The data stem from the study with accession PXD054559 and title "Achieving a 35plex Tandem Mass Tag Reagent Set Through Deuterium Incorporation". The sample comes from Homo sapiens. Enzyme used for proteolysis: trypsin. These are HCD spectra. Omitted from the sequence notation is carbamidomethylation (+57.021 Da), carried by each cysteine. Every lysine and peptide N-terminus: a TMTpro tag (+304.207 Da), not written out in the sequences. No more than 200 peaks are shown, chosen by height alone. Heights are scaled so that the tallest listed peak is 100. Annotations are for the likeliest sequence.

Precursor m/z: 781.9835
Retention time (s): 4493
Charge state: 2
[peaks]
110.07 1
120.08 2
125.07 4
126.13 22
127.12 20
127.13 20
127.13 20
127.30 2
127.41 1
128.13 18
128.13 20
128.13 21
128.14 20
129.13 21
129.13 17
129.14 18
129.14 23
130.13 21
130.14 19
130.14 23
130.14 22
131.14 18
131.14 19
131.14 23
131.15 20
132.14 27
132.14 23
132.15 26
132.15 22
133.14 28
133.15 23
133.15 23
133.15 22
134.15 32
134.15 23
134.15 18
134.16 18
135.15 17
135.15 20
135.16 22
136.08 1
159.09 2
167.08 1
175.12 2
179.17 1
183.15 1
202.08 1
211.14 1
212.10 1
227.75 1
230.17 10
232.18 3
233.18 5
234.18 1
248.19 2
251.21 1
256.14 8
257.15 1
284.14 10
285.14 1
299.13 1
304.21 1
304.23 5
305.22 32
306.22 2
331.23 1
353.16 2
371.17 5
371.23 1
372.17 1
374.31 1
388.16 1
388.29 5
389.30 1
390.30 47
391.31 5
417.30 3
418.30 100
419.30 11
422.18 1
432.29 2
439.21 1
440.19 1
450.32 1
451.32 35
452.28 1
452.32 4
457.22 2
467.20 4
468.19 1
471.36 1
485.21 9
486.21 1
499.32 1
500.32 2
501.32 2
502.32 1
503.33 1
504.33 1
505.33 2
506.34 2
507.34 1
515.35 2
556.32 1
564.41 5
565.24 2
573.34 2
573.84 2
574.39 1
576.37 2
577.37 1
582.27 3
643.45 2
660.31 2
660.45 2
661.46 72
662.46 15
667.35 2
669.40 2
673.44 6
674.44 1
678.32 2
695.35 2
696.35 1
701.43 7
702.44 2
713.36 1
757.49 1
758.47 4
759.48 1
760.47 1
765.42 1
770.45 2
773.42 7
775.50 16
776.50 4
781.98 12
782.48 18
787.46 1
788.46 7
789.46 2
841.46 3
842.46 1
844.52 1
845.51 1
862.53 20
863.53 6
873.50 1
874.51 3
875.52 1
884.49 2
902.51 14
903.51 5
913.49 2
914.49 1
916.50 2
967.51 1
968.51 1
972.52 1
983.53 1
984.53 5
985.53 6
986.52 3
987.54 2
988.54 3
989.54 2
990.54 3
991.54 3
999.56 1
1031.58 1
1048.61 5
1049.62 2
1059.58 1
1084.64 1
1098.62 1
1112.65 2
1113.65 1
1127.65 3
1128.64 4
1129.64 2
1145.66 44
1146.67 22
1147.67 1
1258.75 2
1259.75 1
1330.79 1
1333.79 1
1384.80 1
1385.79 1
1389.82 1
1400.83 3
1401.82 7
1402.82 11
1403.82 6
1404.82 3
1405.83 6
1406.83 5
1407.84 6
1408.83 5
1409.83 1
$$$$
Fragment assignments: 451.32 [y(1) +K], 564.41 [y(2) +L], 661.46 [y(3) +P], 775.50 [y(4) +N], 862.53 [y(5) +S], 1048.61 [y(6) +W], 1145.66 [y(7) +P], 573.34 [y(7) 2+], 418.30 [b(1) +L], 515.35 [b(2) +P], 701.43 [b(3) +W], 788.46 [b(4) +S], 902.51 [b(5) +N], 999.56 [b(6) +P], 1112.65 [b(7) +L], 643.45 [y(3)-H2O], 757.49 [y(4)-H2O], 758.47 [y(4)-NH3], 844.52 [y(5)-H2O], 1031.58 [y(6)-NH3], 1127.65 [y(7)-H2O], 1128.64 [y(7)-NH3], 770.45 [b(4)-H2O], 884.49 [b(5)-H2O], 390.30 [a(1)], 673.44 [a(3)], 760.47 [a(4)], 874.51 [a(5)], 781.98 [p 2+], 183.15 [int PL-CO], 202.08 [int SN], 211.14 [int PL], 212.10 [int NP], 256.14 [int PW-CO], 284.14 [int PW], 299.13 [int SNP], 353.16 [int PWS-H2O], 371.17 [int PWS], 388.16 [int WSN], 485.21 [int PWSN], 582.27 [int PWSNP], 695.35 [int PWSNPL], 159.09 [imm W], 305.22 [tag ion], 126.13 [tag reporter], 127.12 [tag reporter], 127.13 [tag reporter], 127.13 [tag reporter], 128.13 [tag reporter], 128.13 [tag reporter], 128.13 [tag reporter], 128.14 [tag reporter], 129.13 [tag reporter], 129.13 [tag reporter], 129.14 [tag reporter], 129.14 [tag reporter], 130.13 [tag reporter], 130.14 [tag reporter], 130.14 [tag reporter], 130.14 [tag reporter], 131.14 [tag reporter], 131.14 [tag reporter], 131.14 [tag reporter], 131.15 [tag reporter], 132.14 [tag reporter], 132.14 [tag reporter], 132.15 [tag reporter], 132.15 [tag reporter], 133.14 [tag reporter], 133.15 [tag reporter], 133.15 [tag reporter], 133.15 [tag reporter], 134.15 [tag reporter], 134.15 [tag reporter], 134.15 [tag reporter], 134.16 [tag reporter], 135.15 [tag reporter], 135.15 [tag reporter], 135.16 [tag reporter], 257.15 [int PW-CO isotope], 285.14 [int PW isotope], 306.22 [tag ion isotope], 372.17 [int PWS isotope], 391.31 [a(1) isotope], 419.30 [b(1) isotope], 452.32 [y(1) isotope], 486.21 [int PWSN isotope], 573.84 [y(7) 2+ isotope], 662.46 [y(3) isotope], 674.44 [a(3) isotope], 696.35 [int PWSNPL isotope], 702.44 [b(3) isotope], 759.48 [y(4)-NH3 isotope], 776.50 [y(4) isotope], 782.48 [p 2+ isotope], 789.46 [b(4) isotope], 863.53 [y(5) isotope], 875.52 [a(5) isotope], 903.51 [b(5) isotope], 1049.62 [y(6) isotope], 1113.65 [b(7) isotope], 1129.64 [y(7)-NH3 isotope], 1146.67 [y(7) isotope], 1147.67 [y(7) 2nd isotope]
Matches:
1. LPWSNPLK (confidence 0.99)
Elemental formula: C62[13C]14H121N13[15N]4O17
Calculated monoisotopic mass: 1561.9477 Da
Bonds covered: 7 of 7
Protein match: tRNA (guanine(6)-N(2))-methyltransferase THUMP3 (THUMPD3, Q9BV44)
Position in protein: 124-131
Species: Homo sapiens
Measured neutral mass: 1561.952 Da
Residues whose order the peaks leave open: none